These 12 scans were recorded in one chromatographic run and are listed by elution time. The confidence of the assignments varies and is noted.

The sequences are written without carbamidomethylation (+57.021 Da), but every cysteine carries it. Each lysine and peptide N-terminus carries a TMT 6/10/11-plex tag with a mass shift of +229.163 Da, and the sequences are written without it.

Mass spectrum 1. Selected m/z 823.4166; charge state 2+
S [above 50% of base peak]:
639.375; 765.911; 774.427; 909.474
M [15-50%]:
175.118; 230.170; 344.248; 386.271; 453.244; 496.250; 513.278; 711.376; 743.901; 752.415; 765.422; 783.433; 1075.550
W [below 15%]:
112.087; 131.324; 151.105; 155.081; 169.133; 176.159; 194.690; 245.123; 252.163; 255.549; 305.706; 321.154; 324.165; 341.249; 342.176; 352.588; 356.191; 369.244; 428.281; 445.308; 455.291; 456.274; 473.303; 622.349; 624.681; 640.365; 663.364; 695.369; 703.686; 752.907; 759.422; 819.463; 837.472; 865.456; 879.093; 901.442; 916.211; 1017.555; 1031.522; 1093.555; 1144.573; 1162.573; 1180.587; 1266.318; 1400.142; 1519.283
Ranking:
#1 RSPS(ph)PTPTPGPSR (98%)
What each peak is:
* 112.087 = imm(R-NH3)
* 155.081 = internal-PG
* 175.118 = y1
* 230.170 = cleaved tag
* 245.123 = y2-NH3
* 342.176 = y3-NH3
* 356.191 = y7^2+
* 386.271 = b1
* 445.308 = a2
* 455.291 = b2-H2O
* 456.274 = b2-NH3
* 473.303 = b2
* 496.250 = y5-NH3
* 513.278 = y5
* 639.375 = b4-H3PO4
* 711.376 = y7
* 774.427 = prec-H3PO4^2+
* 837.472 = b6-H3PO4
* 909.474 = y9
* 1075.550 = y11-H3PO4
* 1162.573 = y12-H3PO4

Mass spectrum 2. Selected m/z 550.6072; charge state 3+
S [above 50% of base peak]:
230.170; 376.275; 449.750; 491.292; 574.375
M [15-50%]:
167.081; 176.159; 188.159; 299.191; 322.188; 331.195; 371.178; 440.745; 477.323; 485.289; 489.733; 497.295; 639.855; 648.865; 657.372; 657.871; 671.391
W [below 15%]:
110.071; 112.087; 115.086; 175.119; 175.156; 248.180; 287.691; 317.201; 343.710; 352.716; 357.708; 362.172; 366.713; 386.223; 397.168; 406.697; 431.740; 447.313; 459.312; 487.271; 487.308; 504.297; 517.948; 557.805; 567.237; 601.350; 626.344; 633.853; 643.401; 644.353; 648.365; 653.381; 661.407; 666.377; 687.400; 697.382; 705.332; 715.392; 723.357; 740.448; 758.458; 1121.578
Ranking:
#1 S(ph)STRAPS(ph)PTK (80%)
#2 SS(ph)TRAPS(ph)PTK (15%)
#3 SST(ph)RAPS(ph)PTK (5%)
The peaks do not settle the modification site.
What each peak is (top candidate):
* 112.087 = imm(R-NH3)
* 230.170 = cleaved tag
* 287.691 = y3^2+
* 322.188 = b4-H3PO4^2+
* 357.708 = b5-H3PO4^2+
* 362.172 = b4-H2O^2+
* 371.178 = b4^2+
* 376.275 = y1
* 386.223 = b2-H3PO4
* 397.168 = b1
* 406.697 = b5^2+
* 459.312 = y2-H2O
* 477.323 = y2
* 487.271 = b3-H3PO4
* 489.733 = b7-H3PO4^2+
* 517.948 = prec-H3PO4^3+
* 567.237 = b3-H2O
* 574.375 = y3
* 643.401 = y4-H3PO4
* 723.357 = y4-H2O
* 740.448 = y5-H3PO4

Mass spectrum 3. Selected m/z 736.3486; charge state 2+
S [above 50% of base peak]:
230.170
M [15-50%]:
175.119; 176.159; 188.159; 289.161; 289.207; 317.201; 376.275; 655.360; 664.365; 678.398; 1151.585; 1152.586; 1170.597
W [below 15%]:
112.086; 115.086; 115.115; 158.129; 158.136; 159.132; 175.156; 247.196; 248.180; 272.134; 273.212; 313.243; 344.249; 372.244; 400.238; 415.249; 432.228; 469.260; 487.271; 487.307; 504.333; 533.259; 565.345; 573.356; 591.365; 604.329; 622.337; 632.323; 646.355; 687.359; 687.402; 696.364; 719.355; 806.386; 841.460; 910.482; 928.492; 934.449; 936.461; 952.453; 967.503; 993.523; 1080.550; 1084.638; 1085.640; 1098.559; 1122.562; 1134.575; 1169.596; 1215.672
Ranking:
#1 SM(ox)S(ph)YSSQK (90%)
#2 S(ph)M(ox)SYSSQK (10%)
The peaks do not settle the modification site.
What each peak is (top candidate):
* 230.170 = cleaved tag
* 289.207 = a1
* 317.201 = b1
* 376.275 = y1
* 400.238 = b2-CH4SO
* 487.307 = y2-NH3
* 504.333 = y2
* 533.259 = b3-H3PO4
* 573.356 = y3-H2O
* 591.365 = y3
* 678.398 = y4
* 687.359 = prec-H3PO4^2+
* 841.460 = y5
* 910.482 = y6-H3PO4

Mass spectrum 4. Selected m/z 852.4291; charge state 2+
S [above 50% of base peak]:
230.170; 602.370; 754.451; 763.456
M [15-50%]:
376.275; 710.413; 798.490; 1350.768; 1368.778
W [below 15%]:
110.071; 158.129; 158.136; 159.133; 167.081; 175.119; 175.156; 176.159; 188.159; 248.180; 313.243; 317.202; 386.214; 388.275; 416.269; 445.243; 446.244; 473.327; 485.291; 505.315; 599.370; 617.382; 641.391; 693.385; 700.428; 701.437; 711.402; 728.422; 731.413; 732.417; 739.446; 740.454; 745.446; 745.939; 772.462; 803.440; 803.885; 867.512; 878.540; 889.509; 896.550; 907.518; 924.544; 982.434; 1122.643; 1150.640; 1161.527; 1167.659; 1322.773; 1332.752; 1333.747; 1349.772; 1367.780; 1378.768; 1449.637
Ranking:
#1 SVS(ph)RS(ph)PVPEK (99%)
What each peak is:
* 230.170 = cleaved tag
* 317.202 = b1
* 376.275 = y1
* 388.275 = a2
* 416.269 = b2
* 485.291 = b3-H3PO4
* 505.315 = y2
* 602.370 = y3
* 641.391 = b4-H3PO4
* 701.437 = y4
* 798.490 = y5
* 803.440 = prec-H3PO4^2+
* 867.512 = y6-H3PO4

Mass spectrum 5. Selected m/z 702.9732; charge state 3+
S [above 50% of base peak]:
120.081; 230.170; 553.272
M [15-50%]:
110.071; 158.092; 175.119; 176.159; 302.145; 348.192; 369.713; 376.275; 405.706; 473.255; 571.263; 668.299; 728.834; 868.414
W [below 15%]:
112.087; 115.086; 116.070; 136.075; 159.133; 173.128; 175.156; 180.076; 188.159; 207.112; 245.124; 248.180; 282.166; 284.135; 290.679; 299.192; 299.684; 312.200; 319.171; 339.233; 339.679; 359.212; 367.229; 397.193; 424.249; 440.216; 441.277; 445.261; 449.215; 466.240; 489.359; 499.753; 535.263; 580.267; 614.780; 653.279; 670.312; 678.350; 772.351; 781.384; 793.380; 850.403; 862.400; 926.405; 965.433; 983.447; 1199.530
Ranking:
#1 HGRDDS(ph)FDSLDSFGSR (99%)
What each peak is:
* 110.071 = imm(H)
* 112.087 = imm(R-NH3)
* 120.081 = imm(F)
* 158.092 = y1-NH3
* 175.119 = y1
* 230.170 = cleaved tag
* 245.124 = y2-NH3
* 282.166 = b3-NH3^2+
* 290.679 = b3^2+
* 302.145 = y3-NH3
* 319.171 = y3
* 339.233 = a1
* 339.679 = b4-NH3^2+
* 348.192 = b4^2+
* 367.229 = b1
* 397.193 = b5-NH3^2+
* 405.706 = b5^2+
* 424.249 = b2
* 440.216 = b6-H3PO4^2+
* 449.215 = y4-NH3
* 466.240 = y4
* 535.263 = y5-H2O
* 553.272 = y5
* 571.263 = b8-H3PO4^2+
* 614.780 = b9-H3PO4^2+
* 668.299 = y6
* 670.312 = prec-H3PO4^3+
* 678.350 = b4-NH3
* 728.834 = b11-H3PO4^2+
* 772.351 = b12-H3PO4^2+
* 781.384 = y7
* 793.380 = b5-NH3
* 850.403 = y8-H2O
* 868.414 = y8
* 965.433 = y9-H2O
* 983.447 = y9
* 1199.530 = y11-H3PO4

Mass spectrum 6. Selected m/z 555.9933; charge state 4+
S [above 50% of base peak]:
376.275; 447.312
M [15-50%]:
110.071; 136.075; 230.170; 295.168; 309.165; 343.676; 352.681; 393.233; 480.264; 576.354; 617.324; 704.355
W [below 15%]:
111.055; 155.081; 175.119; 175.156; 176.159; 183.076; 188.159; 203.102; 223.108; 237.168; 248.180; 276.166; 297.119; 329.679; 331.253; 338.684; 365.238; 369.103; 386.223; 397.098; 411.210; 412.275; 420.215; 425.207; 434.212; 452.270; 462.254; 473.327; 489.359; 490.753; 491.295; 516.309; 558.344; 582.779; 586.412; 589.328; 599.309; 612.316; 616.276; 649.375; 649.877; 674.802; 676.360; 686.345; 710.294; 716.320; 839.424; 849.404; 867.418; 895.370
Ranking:
#1 YSHSYLS(ph)DS(ph)DTEAK (65%)
#2 YSHSYLS(ph)DSDT(ph)EAK (30%)
#3 YSHSYLSDS(ph)DT(ph)EAK (5%)
The peaks do not settle the modification site.
What each peak is (top candidate):
* 110.071 = imm(H)
* 136.075 = imm(Y)
* 230.170 = cleaved tag
* 309.165 = b3^2+
* 343.676 = b4-H2O^2+
* 352.681 = b4^2+
* 365.238 = a1
* 376.275 = y1
* 393.233 = b1
* 425.207 = b5-H2O^2+
* 434.212 = b5^2+
* 447.312 = y2
* 452.270 = a2
* 462.254 = b2-H2O
* 480.264 = b2
* 490.753 = b6^2+
* 558.344 = y3-H2O
* 576.354 = y3
* 582.779 = b8-H3PO4^2+
* 589.328 = a3
* 599.309 = b3-H2O
* 617.324 = b3
* 676.360 = a4
* 686.345 = b4-H2O
* 704.355 = b4
* 839.424 = a5
* 849.404 = b5-H2O
* 867.418 = b5

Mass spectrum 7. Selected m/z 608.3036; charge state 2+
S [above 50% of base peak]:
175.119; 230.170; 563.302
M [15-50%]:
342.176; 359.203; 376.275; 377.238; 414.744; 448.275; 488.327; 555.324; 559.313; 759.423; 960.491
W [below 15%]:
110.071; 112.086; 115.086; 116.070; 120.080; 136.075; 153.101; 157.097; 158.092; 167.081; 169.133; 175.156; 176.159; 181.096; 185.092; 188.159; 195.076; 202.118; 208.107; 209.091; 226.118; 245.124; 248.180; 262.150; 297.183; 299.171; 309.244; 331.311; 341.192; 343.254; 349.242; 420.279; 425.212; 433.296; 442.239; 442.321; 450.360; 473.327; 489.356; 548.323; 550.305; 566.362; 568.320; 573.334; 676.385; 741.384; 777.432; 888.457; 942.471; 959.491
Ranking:
#1 M(ox)SVLT(ph)PSR (30%)
#2 M(ox)SVLT(ph)SPR (25%)
#3 M(ox)SVLTS(ph)PR (15%)
What each peak is (top candidate):
* 112.086 = imm(R-NH3)
* 158.092 = y1-NH3
* 175.119 = y1
* 230.170 = cleaved tag
* 245.124 = y2-NH3
* 262.150 = y2
* 341.192 = y3-H2O
* 342.176 = y3-NH3
* 359.203 = y3
* 442.239 = y4-H3PO4
* 555.324 = y5-H3PO4
* 559.313 = prec-H3PO4^2+
* 563.302 = b3
* 676.385 = b4
* 759.423 = b5-H3PO4

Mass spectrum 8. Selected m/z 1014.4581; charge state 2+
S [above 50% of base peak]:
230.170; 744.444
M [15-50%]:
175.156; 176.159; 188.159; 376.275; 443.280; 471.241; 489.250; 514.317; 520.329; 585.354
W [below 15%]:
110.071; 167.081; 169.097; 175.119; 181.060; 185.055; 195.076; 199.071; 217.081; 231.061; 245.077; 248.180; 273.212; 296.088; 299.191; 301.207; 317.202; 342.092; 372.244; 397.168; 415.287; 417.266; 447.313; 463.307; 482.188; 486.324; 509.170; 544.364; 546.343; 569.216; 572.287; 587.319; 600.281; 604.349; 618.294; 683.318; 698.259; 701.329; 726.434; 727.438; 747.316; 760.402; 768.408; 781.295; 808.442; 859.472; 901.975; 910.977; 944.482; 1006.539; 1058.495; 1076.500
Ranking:
#1 S(ph)GDEM(ox)IFDPTM(ox)SK (99%)
What each peak is:
* 230.170 = cleaved tag
* 376.275 = y1
* 397.168 = b1
* 463.307 = y2
* 471.241 = b3-H3PO4
* 546.343 = y3-CH4SO
* 569.216 = b3
* 600.281 = b4-H3PO4
* 698.259 = b4
* 744.444 = y5-CH4SO
* 747.316 = b5-H3PO4
* 781.295 = b5-CH4SO
* 808.442 = y5
* 859.472 = y6-CH4SO
* 1006.539 = y7-CH4SO

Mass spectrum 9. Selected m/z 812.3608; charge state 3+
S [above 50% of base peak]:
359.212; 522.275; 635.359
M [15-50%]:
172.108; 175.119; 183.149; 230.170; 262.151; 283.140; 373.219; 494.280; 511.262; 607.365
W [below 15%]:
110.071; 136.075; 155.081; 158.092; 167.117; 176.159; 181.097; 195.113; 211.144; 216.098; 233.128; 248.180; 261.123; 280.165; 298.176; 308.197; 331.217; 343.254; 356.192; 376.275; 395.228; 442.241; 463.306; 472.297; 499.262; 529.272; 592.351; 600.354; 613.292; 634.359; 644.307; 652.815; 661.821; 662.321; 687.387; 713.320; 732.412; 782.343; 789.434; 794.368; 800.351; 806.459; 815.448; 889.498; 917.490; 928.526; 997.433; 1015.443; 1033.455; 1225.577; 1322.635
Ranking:
#1 EYIPGQPPLSQSS(ph)DSS(ph)PTR (40%)
#2 EYIPGQPPLSQS(ph)SDSS(ph)PTR (35%)
#3 EYIPGQPPLS(ph)QSSDSS(ph)PTR (15%)
The peaks do not settle the modification site.
What each peak is (top candidate):
* 136.075 = imm(Y)
* 155.081 = internal-PG
* 158.092 = y1-NH3
* 167.117 = internal-PP-CO
* 175.119 = y1
* 183.149 = internal-IP-CO
* 195.113 = internal-PP
* 211.144 = internal-IP
* 216.098 = internal-SQ
* 230.170 = cleaved tag
* 280.165 = internal-PLS-H2O
* 283.140 = internal-PGQ
* 298.176 = internal-PLS
* 308.197 = internal-PPL
* 331.217 = a1
* 356.192 = y3-NH3
* 359.212 = b1
* 373.219 = y3
* 395.228 = internal-PPLS
* 442.241 = y4-H3PO4
* 494.280 = a2
* 522.275 = b2
* 529.272 = y5-H3PO4
* 607.365 = a3
* 635.359 = b3
* 732.412 = b4
* 789.434 = b5
* 889.498 = a6
* 917.490 = b6

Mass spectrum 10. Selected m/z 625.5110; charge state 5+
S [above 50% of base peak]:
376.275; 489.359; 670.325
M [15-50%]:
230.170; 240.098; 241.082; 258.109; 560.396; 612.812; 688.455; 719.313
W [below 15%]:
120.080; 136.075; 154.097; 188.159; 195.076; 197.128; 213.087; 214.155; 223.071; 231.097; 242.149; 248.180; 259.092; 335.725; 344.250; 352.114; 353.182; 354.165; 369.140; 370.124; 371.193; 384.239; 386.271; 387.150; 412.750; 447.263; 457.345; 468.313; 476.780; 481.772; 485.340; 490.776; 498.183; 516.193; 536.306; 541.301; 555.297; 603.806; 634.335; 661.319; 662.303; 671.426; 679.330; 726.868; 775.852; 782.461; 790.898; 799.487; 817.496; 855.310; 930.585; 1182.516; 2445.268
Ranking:
#1 RVPGQGS(ph)SEDDLQEEEQIEQAIK (90%)
#2 RVPGQGSS(ph)EDDLQEEEQIEQAIK (10%)
The peaks do not settle the modification site.
What each peak is (top candidate):
* 197.128 = internal-VP
* 214.155 = internal-LQ-CO
* 230.170 = cleaved tag
* 231.097 = internal-EE-CO
* 240.098 = internal-QE-H2O
* 241.082 = internal-EE-H2O
* 242.149 = internal-LQ
* 258.109 = internal-QE
* 259.092 = internal-EE
* 353.182 = internal-LQE-H2O
* 369.140 = internal-QEE-H2O
* 371.193 = internal-LQE
* 376.275 = y1
* 384.239 = b5^2+
* 386.271 = b1
* 387.150 = internal-QEE
* 412.750 = b6^2+
* 447.263 = b7-H3PO4^2+
* 457.345 = a2
* 468.313 = b2-NH3
* 485.340 = b2
* 489.359 = y2
* 490.776 = b8-H3PO4^2+
* 516.193 = internal-QEEE
* 555.297 = b9-H3PO4^2+
* 560.396 = y3
* 612.812 = b10-H3PO4^2+
* 670.325 = b11-H3PO4^2+
* 671.426 = y4-NH3
* 688.455 = y4
* 719.313 = b11^2+
* 726.868 = b12-H3PO4^2+
* 775.852 = b12^2+
* 790.898 = b13-H3PO4^2+
* 799.487 = y5-H2O
* 817.496 = y5
* 930.585 = y6

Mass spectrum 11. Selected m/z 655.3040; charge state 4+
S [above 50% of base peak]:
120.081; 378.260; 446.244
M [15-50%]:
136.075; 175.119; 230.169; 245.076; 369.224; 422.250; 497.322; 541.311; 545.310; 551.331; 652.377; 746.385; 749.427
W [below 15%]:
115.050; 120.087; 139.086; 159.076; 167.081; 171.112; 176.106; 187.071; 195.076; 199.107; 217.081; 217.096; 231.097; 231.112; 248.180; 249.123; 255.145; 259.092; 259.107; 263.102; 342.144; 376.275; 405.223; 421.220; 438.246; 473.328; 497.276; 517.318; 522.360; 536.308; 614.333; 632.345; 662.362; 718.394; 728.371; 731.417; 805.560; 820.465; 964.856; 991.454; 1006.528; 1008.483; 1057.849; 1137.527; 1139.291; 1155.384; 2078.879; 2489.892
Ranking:
#1 TDVSNFDEEFTGEAPTLS(ph)PPR (99%)
What each peak is:
* 120.081 = imm(F)
* 159.076 = internal-TG
* 171.112 = internal-PT-CO
* 175.119 = y1
* 187.071 = internal-GE
* 199.107 = internal-PT
* 217.081 = internal-DE-CO
* 230.169 = cleaved tag
* 231.097 = internal-EE-CO
* 231.112 = internal-FT-H2O
* 245.076 = internal-DE
* 249.123 = internal-FT
* 255.145 = y2-NH3
* 259.092 = internal-EE
* 263.102 = internal-FD
* 369.224 = y3
* 438.246 = y4-H3PO4
* 446.244 = b2
* 517.318 = a3
* 545.310 = b3
* 551.331 = y5-H3PO4
* 614.333 = b4-H2O
* 632.345 = b4
* 652.377 = y6-H3PO4
* 718.394 = a5
* 728.371 = b5-H2O
* 746.385 = b5
* 749.427 = y7-H3PO4
* 820.465 = y8-H3PO4
* 991.454 = b7-NH3
* 1006.528 = y10-H3PO4
* 1008.483 = b7
* 1137.527 = b8

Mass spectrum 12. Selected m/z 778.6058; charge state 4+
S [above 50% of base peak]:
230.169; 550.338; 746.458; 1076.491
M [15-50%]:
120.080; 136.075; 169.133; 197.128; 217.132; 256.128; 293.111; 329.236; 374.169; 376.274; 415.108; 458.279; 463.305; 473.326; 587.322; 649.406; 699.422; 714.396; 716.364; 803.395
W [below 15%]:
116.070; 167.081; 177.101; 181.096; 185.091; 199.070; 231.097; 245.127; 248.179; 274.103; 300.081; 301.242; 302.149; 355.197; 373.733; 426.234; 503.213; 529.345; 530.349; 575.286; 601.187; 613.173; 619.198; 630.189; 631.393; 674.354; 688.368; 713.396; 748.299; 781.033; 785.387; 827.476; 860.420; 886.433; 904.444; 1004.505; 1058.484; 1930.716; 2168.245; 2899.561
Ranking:
#1 VEEESTGDPFGFDS(ph)DDESLPVSSK (55%)
#2 VEEESTGDPFGFDSDDES(ph)LPVSSK (45%)
The peaks do not settle the modification site.
What each peak is (top candidate):
* 120.080 = imm(F)
* 169.133 = internal-PV-CO
* 197.128 = internal-PV
* 217.132 = internal-PF-CO
* 230.169 = cleaved tag
* 245.127 = internal-PF
* 274.103 = internal-TGD
* 301.242 = a1
* 302.149 = internal-PFG
* 329.236 = b1
* 373.733 = y5^2+
* 376.274 = y1
* 458.279 = b2
* 463.305 = y2
* 550.338 = y3
* 587.322 = b3
* 631.393 = y4-H2O
* 649.406 = y4
* 688.368 = a4
* 716.364 = b4
* 746.458 = y5
* 785.387 = b5-H2O
* 803.395 = b5
* 886.433 = b6-H2O
* 904.444 = b6
* 1058.484 = b8-H2O
* 1076.491 = b8

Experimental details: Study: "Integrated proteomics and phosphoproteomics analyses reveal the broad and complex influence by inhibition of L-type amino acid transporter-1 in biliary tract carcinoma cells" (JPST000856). This one is from Homo sapiens. Recorded for this sample: strain: KKU-100; material: biliary tract cancer cells; extract: IMAC phosphopeptide enrichment. Digested with trypsin. For these measurements the instrument was Q Exactive.